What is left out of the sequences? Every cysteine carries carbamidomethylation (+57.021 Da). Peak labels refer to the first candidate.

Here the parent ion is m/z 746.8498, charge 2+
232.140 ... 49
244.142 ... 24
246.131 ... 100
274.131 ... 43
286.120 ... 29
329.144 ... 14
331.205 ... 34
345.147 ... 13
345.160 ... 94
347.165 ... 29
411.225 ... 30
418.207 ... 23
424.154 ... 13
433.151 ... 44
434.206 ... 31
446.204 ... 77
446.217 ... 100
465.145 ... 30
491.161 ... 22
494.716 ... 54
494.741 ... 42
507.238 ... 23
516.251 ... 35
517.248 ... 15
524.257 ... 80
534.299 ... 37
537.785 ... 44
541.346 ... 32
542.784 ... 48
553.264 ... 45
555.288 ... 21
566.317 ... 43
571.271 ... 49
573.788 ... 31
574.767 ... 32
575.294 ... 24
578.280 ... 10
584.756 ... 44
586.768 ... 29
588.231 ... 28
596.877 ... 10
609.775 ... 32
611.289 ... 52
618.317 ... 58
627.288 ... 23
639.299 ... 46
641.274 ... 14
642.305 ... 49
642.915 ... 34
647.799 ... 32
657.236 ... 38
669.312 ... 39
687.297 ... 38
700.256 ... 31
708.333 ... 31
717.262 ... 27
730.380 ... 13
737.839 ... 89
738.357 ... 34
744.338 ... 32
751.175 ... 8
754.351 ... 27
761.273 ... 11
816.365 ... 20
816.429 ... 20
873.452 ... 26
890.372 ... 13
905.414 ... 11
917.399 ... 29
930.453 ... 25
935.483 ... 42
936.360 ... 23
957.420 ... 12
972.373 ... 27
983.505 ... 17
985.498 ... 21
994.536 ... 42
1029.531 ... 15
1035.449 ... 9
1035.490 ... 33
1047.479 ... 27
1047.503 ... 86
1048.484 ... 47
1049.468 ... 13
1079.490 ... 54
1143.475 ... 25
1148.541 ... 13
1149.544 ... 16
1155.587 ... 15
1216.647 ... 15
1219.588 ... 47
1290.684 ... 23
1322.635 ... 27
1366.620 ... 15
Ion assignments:
ion	m/z
y2+ +GR	232.140
y3+ +V	331.205
y5+ +PL	541.346
y7++ +M(ox)M(ox)	418.207
y9+ +PD	1047.503
y9++	524.257
y10+ +T	1148.541
y10++	574.767
y11+ +A	1219.588
b3+ +CIA	345.160
b4+ +T	446.204
y11-CH4SO+	1155.587
a2+	246.131
precursor-H2O++	737.839
y10+ 13C	1149.544
Top hit: CIATPDM(ox)M(ox)PLVGR
Match confidence: 0.99
Mods: oxidation on M7 and oxidation on M8 | Elemental formula: C61H105N17O20S3 | Precursor error: -2.2 ppm | Intensity explained: 25% | Protein: Large ribosomal subunit protein uL1 (rplA, Q57CP5) | Species: Brucella abortus | Measured neutral mass: 1491.685 Da | Order taken from the database: C1-I2, P5-D6, P9-L10, G12-R13

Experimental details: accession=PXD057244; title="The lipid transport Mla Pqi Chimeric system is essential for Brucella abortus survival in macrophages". The analysed material came from Brucella abortus. Sample conditions: material: cell lysate; extract: Strep-tag affinity pull-down of MpcA (MagStrep XT beads). Protein digestion was performed with trypsin. Instrument | timsTOF Pro.